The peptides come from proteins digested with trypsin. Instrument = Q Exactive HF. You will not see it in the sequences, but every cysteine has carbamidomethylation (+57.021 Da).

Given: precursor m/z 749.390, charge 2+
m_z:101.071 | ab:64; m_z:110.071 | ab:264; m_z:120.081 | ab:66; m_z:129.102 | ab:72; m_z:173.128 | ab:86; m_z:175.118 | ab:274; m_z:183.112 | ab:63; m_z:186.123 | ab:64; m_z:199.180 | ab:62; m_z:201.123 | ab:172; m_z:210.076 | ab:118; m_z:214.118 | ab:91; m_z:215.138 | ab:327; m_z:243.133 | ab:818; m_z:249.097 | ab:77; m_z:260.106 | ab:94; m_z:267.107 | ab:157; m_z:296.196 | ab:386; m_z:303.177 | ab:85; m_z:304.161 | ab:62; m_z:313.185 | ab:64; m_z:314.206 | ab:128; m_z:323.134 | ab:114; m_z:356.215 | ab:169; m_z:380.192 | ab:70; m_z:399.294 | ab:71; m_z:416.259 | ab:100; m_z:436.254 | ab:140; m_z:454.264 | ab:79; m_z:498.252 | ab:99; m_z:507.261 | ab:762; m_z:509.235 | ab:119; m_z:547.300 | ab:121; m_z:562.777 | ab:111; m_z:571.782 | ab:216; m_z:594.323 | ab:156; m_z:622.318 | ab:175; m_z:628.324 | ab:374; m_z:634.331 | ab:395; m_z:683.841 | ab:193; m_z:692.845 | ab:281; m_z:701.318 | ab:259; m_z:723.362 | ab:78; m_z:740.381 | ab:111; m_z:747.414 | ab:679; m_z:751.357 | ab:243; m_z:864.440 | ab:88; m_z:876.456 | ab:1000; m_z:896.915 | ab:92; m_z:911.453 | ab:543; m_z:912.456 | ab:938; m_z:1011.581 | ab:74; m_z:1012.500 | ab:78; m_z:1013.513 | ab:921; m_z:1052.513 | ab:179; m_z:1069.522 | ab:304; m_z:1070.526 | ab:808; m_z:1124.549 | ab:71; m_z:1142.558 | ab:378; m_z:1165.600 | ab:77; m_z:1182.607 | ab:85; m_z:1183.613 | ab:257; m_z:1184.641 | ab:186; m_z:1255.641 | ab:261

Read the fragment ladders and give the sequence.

For precursor m/z 749.390 and charge 2+: neutral mass 1496.765 Da.

From the C-terminus, the y series, with water plus one proton (19.018) as its origin:
y1 175.118: +156.100 = R
y2 303.177: +128.059 = Q
y3 416.259: +113.082 = L/I
y4 547.300: +131.041 = M
y5 634.331: +87.031 = S
y6 747.414: +113.083 = L/I
y7 876.456: +129.042 = E
y8 1013.513: +137.057 = H
y9 1142.558: +129.045 = E
y10 1255.641: +113.083 = L/I
Gap between the last y ion and the whole peptide (MH+): 242.13 = a gap, perhaps E + L/I, or K + N

The b ladder begins at 1.007 (a proton) and is read from the N-terminus:
b2 243.133: +242.126 = a gap, perhaps E + L/I, or K + N
b3 356.215: +113.082 = L/I
b5 622.318: +266.103 = a gap, perhaps E + H
b6 751.357: +129.039 = E
b7 864.440: +113.083 = L/I

Putting the steps together: <gap 242.126>LEHELSMLQR. This is not a full sequence. Each L may be isoleucine.

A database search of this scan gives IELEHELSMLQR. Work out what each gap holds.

242.126 = IE (calculated 242.127)
Calculated mass 1496.766 Da; observed 1496.765 Da.

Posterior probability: 99%
Fragment annotation:
876.456  y7+
1013.513  y8+
243.133  b2+
507.261  y8++
747.414  y6+
634.331  y5+
1142.558  y9+
628.324  y10++
215.138  a2+
692.845  y11++
175.118  y1+
110.071  immonium H
1255.641  y10+
751.357  b6+
571.782  y9++
683.841  y11-H2O++
622.318  b5+
201.123  internal LS
356.215  b3+
267.107  internal EH
594.323  a5+
547.300  y4+
509.235  internal ELEH
740.381  precursor-H2O++
562.777  y9-H2O++
416.259  y3+
498.252  y8-H2O++
864.440  b7+
173.128  internal LS-CO
303.177  y2+
723.362  a6+
249.097  internal EH-H2O
1124.549  y9-H2O+
380.192  internal LEH
101.071  immonium Q
183.112  internal LS-H2O